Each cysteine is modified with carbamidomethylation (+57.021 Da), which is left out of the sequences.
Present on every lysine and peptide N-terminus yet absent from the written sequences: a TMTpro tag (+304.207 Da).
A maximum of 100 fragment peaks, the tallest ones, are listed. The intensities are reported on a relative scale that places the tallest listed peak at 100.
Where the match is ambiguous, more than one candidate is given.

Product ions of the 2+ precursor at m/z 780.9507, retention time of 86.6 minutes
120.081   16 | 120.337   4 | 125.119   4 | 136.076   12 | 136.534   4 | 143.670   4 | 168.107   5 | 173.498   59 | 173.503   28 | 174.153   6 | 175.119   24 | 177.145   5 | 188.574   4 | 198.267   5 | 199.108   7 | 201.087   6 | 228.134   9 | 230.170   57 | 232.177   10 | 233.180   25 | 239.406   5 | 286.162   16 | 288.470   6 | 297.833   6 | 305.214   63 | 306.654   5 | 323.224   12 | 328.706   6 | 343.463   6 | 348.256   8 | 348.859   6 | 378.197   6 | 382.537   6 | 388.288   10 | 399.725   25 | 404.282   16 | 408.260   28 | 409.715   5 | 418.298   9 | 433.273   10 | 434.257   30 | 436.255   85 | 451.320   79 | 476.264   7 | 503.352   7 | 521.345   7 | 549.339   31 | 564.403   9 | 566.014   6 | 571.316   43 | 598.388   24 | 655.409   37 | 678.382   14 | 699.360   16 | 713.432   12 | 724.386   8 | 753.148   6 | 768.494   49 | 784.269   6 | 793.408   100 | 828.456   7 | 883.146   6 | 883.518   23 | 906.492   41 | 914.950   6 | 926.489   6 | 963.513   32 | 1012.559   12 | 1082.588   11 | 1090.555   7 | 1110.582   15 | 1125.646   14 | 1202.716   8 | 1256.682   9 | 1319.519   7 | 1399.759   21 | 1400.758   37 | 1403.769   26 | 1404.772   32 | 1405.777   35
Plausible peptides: {"MLEDLGFK": "near certain"}
Mods: only the fixed ones
Molecular formula: C59[13C]14H119N11[15N]4O19S
Theoretical neutral mass: 1559.8878 Da
Precursor mass error: -0.6 ppm
Matched intensity: 46%
Cleavages seen: 7 of 7
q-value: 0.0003
Protein: RanBP-type and C3HC4-type zinc finger-containing protein 1 (Rbck1, Q62921)
Position in protein: 151-158
Organism: Rattus norvegicus
Neutral mass: 1559.887 Da
Order taken from the database: none
Fragment assignments:
- 451.320: y1 +K
- 598.388: y2 +F
- 655.409: y3 +G
- 768.494: y4 +L
- 883.518: y5 +D
- 1012.559: y6 +E
- 1125.646: y7 +L
- 436.255: b1 +M
- 549.339: b2 +L
- 678.382: b3 +E
- 793.408: b4 +D
- 906.492: b5 +L
- 963.513: b6 +G
- 1110.582: b7 +F
- 408.260: a1
- 521.345: a2
- 1082.588: a7
- 120.081: F immonium
- 305.214: whole tag

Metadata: The specimen is from Rattus norvegicus. Sample conditions: material: whole brain. The proteins had been digested by trypsin. The mass spectrometer used was Orbitrap Fusion, with HCD as the fragmentation method.